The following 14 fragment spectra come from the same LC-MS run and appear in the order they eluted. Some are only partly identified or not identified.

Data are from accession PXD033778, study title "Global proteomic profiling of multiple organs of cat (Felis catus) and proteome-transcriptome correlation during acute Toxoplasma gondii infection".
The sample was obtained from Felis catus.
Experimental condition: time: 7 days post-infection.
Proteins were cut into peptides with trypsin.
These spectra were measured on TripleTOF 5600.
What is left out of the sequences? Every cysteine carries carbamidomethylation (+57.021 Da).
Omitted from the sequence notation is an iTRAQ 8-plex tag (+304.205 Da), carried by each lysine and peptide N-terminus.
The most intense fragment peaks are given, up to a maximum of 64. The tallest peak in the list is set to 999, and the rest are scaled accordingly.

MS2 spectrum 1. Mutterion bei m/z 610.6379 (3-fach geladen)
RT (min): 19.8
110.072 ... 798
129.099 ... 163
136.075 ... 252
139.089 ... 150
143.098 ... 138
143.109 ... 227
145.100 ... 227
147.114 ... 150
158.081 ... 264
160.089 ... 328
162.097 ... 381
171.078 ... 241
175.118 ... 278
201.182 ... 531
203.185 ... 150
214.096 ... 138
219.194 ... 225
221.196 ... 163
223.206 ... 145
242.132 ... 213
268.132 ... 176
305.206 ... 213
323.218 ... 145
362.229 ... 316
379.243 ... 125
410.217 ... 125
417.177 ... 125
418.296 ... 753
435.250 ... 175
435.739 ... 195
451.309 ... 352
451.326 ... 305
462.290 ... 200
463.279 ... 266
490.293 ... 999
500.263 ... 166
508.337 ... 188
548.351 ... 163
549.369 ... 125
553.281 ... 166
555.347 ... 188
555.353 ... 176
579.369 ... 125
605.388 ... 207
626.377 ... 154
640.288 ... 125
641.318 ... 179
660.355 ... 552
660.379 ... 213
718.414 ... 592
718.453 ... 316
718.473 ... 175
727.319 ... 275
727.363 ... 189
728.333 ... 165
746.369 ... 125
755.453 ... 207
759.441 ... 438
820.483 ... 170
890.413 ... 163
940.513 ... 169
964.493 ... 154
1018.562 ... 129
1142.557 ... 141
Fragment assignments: y1 at 175.118; b1 at 418.296; b2 at 555.353; b6 at 940.513; y5-H2O²⁺ at 268.132; Imm-H at 110.072; Imm-Y at 136.075
Top hit: IHAENAYSSGSSFR, probable, 90%
Chemical formula: C72[13C]7H120N23[15N]O26

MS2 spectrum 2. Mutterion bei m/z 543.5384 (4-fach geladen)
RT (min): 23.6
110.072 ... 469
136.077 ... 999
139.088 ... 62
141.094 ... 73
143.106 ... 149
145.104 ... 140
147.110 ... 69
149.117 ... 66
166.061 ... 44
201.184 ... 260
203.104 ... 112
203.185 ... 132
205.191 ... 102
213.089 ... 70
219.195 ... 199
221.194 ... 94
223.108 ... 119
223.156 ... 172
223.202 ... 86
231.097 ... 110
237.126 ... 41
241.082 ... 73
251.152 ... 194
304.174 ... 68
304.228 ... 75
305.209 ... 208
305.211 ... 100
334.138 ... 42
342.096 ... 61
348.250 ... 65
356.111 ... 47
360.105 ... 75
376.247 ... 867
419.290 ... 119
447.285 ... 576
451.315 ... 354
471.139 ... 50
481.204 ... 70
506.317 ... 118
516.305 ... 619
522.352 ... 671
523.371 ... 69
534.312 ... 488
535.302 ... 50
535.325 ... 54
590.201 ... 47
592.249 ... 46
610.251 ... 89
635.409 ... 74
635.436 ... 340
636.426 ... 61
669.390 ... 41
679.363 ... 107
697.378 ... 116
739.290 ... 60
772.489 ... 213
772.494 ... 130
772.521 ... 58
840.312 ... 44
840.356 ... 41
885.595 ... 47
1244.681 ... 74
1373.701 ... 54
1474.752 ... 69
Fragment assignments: y1 at 451.315; y2 at 522.352; y3 at 635.436; y4 at 772.494; y8 at 1244.681; y9 at 1373.701; y10 at 1474.752; b1 at 376.247; b2 at 447.285; b3 at 534.312; b4 at 697.378; b3-H2O at 516.305; b4-H2O at 679.363; a1 at 348.250; a2 at 419.290; a3 at 506.317; internal TE at 231.097; internal DDIH at 481.204; Imm-H at 110.072; Imm-Y at 136.077; tag ion at 305.211
Top hit: AASYTEEDDIHIAK, secure, 99%
Chemical formula: C81[13C]14H151N23[15N]2O32

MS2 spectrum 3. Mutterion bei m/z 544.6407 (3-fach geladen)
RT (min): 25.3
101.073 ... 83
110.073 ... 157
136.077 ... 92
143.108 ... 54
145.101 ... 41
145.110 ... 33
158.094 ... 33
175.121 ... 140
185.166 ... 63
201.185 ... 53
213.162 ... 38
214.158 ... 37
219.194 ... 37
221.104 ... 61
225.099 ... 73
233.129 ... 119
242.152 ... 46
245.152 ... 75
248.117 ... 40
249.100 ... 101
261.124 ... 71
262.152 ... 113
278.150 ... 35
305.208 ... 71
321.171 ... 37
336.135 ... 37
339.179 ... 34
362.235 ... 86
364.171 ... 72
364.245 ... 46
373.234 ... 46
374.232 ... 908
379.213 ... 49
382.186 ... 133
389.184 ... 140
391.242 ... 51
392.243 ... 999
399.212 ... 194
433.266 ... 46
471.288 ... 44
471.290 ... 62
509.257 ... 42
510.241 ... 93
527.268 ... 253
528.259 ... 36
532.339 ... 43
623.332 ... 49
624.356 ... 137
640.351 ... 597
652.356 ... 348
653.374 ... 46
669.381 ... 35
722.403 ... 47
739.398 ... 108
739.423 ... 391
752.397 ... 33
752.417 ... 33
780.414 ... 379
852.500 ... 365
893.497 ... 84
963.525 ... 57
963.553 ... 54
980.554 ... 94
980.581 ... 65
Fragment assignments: y1 at 175.121; y2 at 262.152; y3 at 399.212; y4 at 527.268; y5 at 640.351; y6 at 739.423; y7 at 852.500; y8 at 980.554; b1 at 392.243; b3 at 652.356; b4 at 780.414; b5 at 893.497; y1-NH3 at 158.094; y3-NH3 at 382.186; y4-H2O at 509.257; y4-NH3 at 510.241; y5-NH3 at 623.332; y6-NH3 at 722.403; y8-NH3 at 963.525; b2-H2O at 471.288; a1 at 364.245; a3 at 624.356; a4 at 752.417; internal HS at 225.099; internal PY-CO at 233.129; internal PY at 261.124; internal PYQ at 389.184; Imm-H at 110.073; Imm-Y at 136.077
Top hit: SPYQLVLQHSR, secure, 99%
Chemical formula: C66[13C]7H118N21[15N]O20

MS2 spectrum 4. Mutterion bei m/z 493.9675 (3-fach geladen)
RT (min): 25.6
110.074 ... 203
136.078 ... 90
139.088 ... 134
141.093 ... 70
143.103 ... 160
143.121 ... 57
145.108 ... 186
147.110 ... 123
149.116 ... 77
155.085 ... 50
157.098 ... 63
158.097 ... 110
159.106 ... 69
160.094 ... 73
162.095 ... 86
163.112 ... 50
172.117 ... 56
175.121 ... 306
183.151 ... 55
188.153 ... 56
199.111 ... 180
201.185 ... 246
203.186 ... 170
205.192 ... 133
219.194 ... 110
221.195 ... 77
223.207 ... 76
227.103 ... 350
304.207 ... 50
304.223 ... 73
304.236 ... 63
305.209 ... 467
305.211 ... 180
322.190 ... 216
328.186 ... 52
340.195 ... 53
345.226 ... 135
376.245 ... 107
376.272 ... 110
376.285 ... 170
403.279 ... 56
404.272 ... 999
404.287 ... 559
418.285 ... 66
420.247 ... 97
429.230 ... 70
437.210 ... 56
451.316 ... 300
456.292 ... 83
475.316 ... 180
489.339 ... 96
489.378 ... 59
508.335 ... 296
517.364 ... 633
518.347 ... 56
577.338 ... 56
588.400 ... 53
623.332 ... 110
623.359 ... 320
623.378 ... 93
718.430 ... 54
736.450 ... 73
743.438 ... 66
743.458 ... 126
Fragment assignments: y1 at 175.121; y4 at 456.292; b1 at 376.245; b2 at 489.339; b3 at 588.400; tag ion at 305.211
Top hit: ALVLDAHPALR, uncertain, 60%; or APGRGEVGK isolated at M+1, outside chance, 10%

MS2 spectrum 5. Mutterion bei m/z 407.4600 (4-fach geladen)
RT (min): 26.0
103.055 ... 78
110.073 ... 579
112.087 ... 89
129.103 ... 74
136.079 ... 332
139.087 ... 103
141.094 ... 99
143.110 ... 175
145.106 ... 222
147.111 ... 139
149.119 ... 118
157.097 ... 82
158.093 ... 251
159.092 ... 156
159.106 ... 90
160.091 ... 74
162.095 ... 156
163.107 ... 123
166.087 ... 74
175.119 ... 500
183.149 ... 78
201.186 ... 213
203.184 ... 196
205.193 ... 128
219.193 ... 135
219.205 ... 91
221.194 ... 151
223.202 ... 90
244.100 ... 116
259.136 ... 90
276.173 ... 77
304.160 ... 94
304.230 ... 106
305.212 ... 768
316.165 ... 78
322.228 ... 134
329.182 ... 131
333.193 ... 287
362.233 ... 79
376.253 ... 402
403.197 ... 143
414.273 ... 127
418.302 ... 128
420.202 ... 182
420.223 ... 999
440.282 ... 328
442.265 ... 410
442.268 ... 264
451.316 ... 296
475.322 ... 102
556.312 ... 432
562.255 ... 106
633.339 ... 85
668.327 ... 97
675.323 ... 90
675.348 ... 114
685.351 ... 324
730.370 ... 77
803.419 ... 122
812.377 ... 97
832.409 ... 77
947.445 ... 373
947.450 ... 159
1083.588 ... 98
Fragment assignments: y1 at 175.119; y3 at 333.193; y4 at 420.223; b1 at 442.268; b2 at 556.312; b3 at 685.351; b4 at 832.409; b5 at 947.450; y1-NH3 at 158.093; y2-NH3 at 259.136; y3-NH3 at 316.165; b3-NH3 at 668.327; a1 at 414.273; p-NH3⁴⁺ at 403.197; Imm-H at 110.073; Imm-R-NH3 at 112.087; tag ion at 305.212
Top hit: HNEFDFISGTR, probable, 90%
Chemical formula: C65[13C]7H107N20[15N]O22

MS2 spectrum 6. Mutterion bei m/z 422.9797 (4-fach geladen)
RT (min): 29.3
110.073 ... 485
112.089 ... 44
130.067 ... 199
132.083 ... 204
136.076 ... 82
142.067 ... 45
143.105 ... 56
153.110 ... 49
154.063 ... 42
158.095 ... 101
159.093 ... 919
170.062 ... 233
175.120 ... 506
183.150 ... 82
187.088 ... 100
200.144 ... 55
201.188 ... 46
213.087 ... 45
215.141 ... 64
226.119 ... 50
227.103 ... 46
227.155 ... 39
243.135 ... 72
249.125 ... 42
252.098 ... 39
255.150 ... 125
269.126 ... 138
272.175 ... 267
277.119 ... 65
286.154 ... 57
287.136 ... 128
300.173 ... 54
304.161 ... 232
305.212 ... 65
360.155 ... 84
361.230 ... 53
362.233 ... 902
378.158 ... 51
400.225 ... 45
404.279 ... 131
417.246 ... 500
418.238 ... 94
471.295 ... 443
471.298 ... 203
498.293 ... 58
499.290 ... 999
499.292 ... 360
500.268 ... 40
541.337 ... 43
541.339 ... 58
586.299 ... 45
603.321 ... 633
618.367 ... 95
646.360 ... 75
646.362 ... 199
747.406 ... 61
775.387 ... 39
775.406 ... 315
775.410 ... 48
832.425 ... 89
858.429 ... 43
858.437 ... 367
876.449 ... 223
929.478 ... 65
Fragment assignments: y1 at 175.120; y2 at 304.161; y3 at 417.246; y4 at 603.321; b1 at 362.233; b2 at 499.292; b3 at 646.362; b4 at 775.406; b5 at 876.449; y1-NH3 at 158.095; y2-H2O at 286.154; y2-NH3 at 287.136; y3-NH3 at 400.225; y4-NH3 at 586.299; b5-H2O at 858.437; a2 at 471.298; a3 at 618.367; a4 at 747.406; internal IE-CO at 215.141; internal IE at 243.135; internal FE-CO at 249.125; internal IW-CO at 272.175; internal FE at 277.119; internal IW at 300.173; Imm-H at 110.073; Imm-R-NH3 at 112.089; Imm-W at 159.093; tag ion at 305.212
Top hit: GHFETPIWIER, secure, 99%
Chemical formula: C72[13C]7H117N20[15N]O20

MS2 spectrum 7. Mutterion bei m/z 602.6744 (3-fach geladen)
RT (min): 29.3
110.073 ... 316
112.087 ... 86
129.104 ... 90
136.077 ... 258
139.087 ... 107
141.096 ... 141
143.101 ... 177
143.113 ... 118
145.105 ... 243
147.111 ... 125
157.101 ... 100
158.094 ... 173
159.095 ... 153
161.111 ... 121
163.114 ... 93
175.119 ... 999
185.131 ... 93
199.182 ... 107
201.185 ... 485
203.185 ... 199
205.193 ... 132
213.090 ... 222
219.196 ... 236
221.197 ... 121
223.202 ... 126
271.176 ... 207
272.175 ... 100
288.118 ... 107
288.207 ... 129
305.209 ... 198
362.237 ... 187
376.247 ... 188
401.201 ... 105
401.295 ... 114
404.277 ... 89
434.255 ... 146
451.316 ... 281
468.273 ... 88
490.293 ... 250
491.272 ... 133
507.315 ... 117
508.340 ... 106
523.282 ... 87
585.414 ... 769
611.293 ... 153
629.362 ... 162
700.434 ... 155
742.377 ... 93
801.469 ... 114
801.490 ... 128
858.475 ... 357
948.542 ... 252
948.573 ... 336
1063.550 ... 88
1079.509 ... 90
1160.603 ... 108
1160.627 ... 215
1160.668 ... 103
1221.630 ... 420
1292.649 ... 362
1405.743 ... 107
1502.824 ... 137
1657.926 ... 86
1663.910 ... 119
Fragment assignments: y1 at 175.119; y2 at 288.207; y3 at 401.295; y5 at 585.414; y6 at 700.434; y7 at 801.490; y8 at 948.542; y10 at 1160.627; b1 at 362.237; b2 at 490.293; b5 at 858.475; b8 at 1221.630; b9 at 1292.649; b10 at 1405.743; y1-NH3 at 158.094; y2-NH3 at 271.176; y9-H2O²⁺ at 523.282; b3-NH3 at 629.362; internal AI at 185.131; internal PD at 213.090; internal TDA at 288.118; internal TDAI at 401.201; Imm-R-NH3 at 112.087
Top hit: GQRPDFTDAIILR, secure, 99%
Chemical formula: C73[13C]7H132N23[15N]O23

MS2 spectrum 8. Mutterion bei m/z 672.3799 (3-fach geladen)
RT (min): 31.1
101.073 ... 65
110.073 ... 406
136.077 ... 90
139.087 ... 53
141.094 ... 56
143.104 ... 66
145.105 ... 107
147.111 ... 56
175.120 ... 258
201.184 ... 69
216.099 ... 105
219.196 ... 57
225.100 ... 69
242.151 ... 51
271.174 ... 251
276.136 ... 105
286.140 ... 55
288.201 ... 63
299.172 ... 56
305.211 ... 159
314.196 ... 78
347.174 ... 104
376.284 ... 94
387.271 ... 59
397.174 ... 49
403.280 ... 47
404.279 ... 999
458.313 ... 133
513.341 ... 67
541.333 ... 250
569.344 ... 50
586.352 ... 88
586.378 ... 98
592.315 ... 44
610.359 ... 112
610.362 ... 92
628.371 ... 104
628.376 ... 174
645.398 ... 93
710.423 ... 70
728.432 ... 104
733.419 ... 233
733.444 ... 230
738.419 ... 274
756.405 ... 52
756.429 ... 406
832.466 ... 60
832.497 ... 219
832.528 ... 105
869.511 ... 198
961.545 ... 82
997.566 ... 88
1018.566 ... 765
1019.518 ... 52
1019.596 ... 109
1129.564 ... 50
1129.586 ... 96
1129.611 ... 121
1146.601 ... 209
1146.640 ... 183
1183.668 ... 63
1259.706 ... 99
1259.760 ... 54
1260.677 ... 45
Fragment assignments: y1 at 175.120; y2 at 288.201; y3 at 387.271; y4 at 458.313; y5 at 586.378; y6 at 733.444; y7 at 832.497; y8 at 961.545; y9 at 1018.566; y10 at 1146.640; y11 at 1259.706; b1 at 404.279; b2 at 541.333; b2²⁺ at 271.174; b3 at 628.371; b4 at 756.429; b5 at 869.511; b6 at 997.566; b8²⁺ at 592.315; y5-NH3 at 569.344; y10-NH3 at 1129.611; b3-H2O at 610.362; b4-H2O at 738.419; a1 at 376.284; a2 at 513.341; a4 at 728.432; internal SQ at 216.099; internal QL at 242.151; internal FQ at 276.136; internal GEV at 286.140; internal LQG at 299.172; Imm-H at 110.073; tag ion at 305.211
Top hit: VHSQLQGEVFQAVLR, secure, 99%
Chemical formula: C83[13C]7H147N26[15N]O25

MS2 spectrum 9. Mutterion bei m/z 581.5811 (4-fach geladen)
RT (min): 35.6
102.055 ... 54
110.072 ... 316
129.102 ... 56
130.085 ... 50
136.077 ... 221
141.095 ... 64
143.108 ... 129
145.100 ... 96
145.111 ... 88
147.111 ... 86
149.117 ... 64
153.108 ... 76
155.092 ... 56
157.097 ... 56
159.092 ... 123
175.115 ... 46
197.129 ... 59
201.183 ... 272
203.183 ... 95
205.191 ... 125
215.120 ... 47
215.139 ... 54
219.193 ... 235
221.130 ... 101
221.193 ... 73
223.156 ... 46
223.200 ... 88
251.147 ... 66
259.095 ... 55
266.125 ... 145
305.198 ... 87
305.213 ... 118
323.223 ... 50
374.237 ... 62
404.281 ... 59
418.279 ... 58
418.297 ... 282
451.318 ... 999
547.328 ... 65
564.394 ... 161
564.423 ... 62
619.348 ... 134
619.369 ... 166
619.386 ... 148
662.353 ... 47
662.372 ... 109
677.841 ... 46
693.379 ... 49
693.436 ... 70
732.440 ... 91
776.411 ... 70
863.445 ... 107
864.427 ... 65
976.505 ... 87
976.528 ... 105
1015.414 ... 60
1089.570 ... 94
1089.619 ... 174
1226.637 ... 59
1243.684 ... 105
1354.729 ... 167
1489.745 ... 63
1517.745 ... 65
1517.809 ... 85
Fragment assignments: y1 at 451.318; y2 at 564.394; y3 at 693.436; b1 at 418.297; b2 at 547.328; b3 at 662.372; b4 at 776.411; b5 at 863.445; b6 at 976.528; b7 at 1089.619; b9 at 1354.729; b10 at 1517.809; internal HQ at 266.125; Imm-E at 102.055; Imm-H at 110.072; Imm-Y at 136.077; tag ion at 305.213
Top hit: IEDNSLLHQYLEIK, secure, 99%
Chemical formula: C91[13C]14H171N25[15N]2O31

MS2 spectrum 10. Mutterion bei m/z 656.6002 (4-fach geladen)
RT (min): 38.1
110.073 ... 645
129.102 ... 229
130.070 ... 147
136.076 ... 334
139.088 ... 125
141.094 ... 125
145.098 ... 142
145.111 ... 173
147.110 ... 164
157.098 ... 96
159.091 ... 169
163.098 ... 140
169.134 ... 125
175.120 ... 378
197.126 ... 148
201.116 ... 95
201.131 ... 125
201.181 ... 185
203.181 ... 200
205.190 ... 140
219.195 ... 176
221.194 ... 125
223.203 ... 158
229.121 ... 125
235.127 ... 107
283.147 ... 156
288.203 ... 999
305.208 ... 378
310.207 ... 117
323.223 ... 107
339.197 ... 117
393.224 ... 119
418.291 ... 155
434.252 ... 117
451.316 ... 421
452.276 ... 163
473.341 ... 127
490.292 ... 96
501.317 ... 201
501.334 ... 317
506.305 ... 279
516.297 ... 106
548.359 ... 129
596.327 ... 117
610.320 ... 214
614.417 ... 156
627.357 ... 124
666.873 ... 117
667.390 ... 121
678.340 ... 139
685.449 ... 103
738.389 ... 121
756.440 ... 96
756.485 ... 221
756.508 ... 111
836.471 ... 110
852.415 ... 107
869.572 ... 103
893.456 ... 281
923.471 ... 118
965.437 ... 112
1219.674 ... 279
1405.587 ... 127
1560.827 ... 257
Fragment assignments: y1 at 175.120; y3 at 393.224; y4 at 506.305; y9 at 893.456; b4 at 836.471; b8 at 1219.674; b8²⁺ at 610.320; b9²⁺ at 666.873; b11 at 1560.827
Top hit: MRPFPGTQLLDVAGGTGDIAFR, probable, 90%
Chemical formula: C110[13C]7H187N32[15N]O33S

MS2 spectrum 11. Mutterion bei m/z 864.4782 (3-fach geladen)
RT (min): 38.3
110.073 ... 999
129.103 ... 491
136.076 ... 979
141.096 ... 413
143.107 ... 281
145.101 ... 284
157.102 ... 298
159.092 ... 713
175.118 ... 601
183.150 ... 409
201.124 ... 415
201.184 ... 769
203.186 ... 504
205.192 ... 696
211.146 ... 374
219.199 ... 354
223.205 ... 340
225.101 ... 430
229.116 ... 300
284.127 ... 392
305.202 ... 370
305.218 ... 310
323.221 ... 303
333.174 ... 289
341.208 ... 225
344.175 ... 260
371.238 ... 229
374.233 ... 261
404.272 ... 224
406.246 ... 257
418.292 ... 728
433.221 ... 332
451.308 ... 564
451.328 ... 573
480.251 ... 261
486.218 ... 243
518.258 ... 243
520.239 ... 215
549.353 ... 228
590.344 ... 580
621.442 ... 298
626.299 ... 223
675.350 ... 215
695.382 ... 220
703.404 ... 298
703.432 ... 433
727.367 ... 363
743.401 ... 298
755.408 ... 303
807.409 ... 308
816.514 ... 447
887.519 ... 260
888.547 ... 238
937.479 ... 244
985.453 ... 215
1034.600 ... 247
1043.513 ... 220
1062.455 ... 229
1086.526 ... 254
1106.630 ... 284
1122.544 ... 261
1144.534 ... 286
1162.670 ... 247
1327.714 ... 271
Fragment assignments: y8 at 1106.630; b1 at 418.292; b3 at 590.344; b4 at 703.432; b5 at 816.514; b7 at 1034.600; b8 at 1162.670; b11²⁺ at 743.401; Imm-H at 110.073
Top hit: IGDLLAFQGHEEGDLAGLK, probable, 90%
Chemical formula: C102[13C]14H187N29[15N]2O35

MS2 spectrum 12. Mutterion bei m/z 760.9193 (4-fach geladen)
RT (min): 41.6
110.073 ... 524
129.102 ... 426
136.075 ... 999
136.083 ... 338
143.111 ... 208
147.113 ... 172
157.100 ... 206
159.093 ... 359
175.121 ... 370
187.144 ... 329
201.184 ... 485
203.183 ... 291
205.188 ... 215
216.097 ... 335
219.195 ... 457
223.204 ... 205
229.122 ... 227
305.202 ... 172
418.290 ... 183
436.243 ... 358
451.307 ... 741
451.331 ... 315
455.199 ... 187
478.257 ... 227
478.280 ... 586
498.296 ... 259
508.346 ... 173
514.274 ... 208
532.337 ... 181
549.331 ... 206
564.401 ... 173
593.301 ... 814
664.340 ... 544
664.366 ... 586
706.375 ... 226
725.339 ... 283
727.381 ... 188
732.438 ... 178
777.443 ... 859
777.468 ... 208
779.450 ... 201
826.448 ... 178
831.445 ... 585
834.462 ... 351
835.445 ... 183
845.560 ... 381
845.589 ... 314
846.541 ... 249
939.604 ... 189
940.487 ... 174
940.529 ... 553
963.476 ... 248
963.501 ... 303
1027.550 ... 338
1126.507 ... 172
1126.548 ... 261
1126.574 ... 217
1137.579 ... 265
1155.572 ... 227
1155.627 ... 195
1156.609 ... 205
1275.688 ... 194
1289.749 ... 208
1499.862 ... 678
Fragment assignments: y2 at 564.401; y5 at 845.589; y9 at 1289.749; y11 at 1499.862; b2 at 549.331; b3 at 664.366; b4 at 777.443; b5 at 940.529; b6 at 1027.550; b7-H2O at 1137.579; Imm-H at 110.073; Imm-Y at 136.075
Top hit: MLDLYSQISSVPIGYSHPALLK, probable, 90%
Chemical formula: C126[13C]14H226N32[15N]2O38S

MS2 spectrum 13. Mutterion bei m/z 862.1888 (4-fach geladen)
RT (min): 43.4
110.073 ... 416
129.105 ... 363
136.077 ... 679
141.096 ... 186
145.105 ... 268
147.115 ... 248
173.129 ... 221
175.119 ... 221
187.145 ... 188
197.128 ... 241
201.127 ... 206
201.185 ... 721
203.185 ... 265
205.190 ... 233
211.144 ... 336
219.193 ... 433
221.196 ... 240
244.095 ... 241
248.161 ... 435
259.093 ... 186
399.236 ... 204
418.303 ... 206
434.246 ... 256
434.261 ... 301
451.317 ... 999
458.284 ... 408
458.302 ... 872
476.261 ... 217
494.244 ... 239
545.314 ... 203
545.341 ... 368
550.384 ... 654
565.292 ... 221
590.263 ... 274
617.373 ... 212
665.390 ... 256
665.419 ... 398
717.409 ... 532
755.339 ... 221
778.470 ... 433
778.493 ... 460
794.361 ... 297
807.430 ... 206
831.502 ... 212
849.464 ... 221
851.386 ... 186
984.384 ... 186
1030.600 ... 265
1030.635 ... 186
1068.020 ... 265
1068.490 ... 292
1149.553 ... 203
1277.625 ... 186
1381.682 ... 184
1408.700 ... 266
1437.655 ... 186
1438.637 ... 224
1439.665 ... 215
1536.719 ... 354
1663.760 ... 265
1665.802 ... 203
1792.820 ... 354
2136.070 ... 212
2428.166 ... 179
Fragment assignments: y1 at 451.317; y2 at 550.384; y3 at 665.419; y4 at 778.493; b1 at 434.261; b2 at 565.292; b8 at 1277.625; b9 at 1408.700; b10 at 1536.719; b15²⁺ at 1068.020; b16²⁺ at 1149.553; b21-H2O²⁺ at 1439.665; internal EIR at 399.236; Imm-Y at 136.077
Top hit: EMAEIRDQMQQQLNDYEQLLDVK, secure, 99%
Chemical formula: C133[13C]14H241N39[15N]2O49S2

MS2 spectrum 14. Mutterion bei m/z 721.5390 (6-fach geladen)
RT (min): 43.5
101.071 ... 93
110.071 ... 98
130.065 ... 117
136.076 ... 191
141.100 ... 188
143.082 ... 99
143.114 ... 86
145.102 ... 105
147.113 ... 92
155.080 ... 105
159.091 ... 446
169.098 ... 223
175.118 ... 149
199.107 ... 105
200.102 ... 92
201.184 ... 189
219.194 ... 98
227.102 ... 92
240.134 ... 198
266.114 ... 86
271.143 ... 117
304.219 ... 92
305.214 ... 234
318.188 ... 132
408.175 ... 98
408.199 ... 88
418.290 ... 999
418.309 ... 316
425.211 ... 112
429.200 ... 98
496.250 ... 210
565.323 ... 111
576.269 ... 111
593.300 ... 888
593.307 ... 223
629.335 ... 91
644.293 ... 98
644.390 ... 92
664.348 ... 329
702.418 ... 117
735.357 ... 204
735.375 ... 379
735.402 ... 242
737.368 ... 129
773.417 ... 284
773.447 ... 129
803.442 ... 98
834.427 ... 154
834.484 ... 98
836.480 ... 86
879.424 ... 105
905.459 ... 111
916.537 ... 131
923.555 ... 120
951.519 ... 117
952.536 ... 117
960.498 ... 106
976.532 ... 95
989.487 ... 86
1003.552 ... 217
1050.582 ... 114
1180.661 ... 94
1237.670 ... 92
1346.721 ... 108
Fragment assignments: y1 at 175.118; y3 at 425.211; y4 at 496.250; y5 at 593.307; y6 at 664.348; y7 at 735.375; y10 at 976.532; b1 at 418.290; b3 at 644.390; b4 at 773.447; b23³⁺ at 989.487; y5-NH3 at 576.269; b11-H2O²⁺ at 834.427; internal PAA at 240.134; Imm-Q at 101.071; Imm-H at 110.071; Imm-Y at 136.076; Imm-W at 159.091; tag ion at 305.214
Top hit: LPEEWAQWFGHSGWPGYVRPLPAVEGPAAVAAPAYSR, probable, 90%
Chemical formula: C197[13C]7H291N52[15N]O52